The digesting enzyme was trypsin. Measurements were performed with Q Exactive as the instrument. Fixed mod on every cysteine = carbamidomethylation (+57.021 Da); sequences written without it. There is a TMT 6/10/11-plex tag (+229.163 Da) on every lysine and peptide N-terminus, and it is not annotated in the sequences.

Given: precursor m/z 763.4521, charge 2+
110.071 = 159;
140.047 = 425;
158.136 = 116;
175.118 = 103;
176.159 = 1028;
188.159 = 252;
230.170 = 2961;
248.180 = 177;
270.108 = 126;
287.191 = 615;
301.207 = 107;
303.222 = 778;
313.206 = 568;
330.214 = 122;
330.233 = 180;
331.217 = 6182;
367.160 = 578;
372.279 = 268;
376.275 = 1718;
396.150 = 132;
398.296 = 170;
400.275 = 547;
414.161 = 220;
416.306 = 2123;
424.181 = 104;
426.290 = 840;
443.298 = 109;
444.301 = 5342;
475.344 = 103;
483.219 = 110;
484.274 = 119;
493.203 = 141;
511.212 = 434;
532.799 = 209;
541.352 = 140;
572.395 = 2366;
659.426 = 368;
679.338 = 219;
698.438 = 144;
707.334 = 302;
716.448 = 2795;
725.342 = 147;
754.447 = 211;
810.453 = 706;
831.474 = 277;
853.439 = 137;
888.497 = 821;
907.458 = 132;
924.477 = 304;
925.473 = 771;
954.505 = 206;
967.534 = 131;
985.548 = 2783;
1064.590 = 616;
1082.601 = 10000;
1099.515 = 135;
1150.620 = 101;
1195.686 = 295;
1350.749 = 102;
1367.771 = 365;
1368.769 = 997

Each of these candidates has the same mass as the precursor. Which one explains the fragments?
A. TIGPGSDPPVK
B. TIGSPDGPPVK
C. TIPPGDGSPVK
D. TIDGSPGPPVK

C, namely TIPPGDGSPVK.

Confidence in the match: 99%
Matched peaks: 230.170 -> whole tag | 270.108 -> internal PGD | 303.222 -> a1 | 331.217 -> b1 | 367.160 -> internal PPGD | 376.275 -> y1 | 414.161 -> internal PGDGS | 416.306 -> a2 | 424.181 -> internal PPGDG | 426.290 -> b2-H2O | 444.301 -> b2 | 475.344 -> y2 | 484.274 -> y8-H2O++ | 511.212 -> internal PPGDGS | 532.799 -> y9-H2O++ | 541.352 -> b3 | 572.395 -> y3 | 659.426 -> y4 | 698.438 -> y5-H2O | 716.448 -> y5 | 754.447 -> precursor-H2O++ | 810.453 -> b6 | 831.474 -> y6 | 888.497 -> y7 | 954.505 -> b8 | 967.534 -> y8-H2O | 985.548 -> y8 | 1064.590 -> y9-H2O | 1082.601 -> y9 | 1150.620 -> b10 | 1195.686 -> y10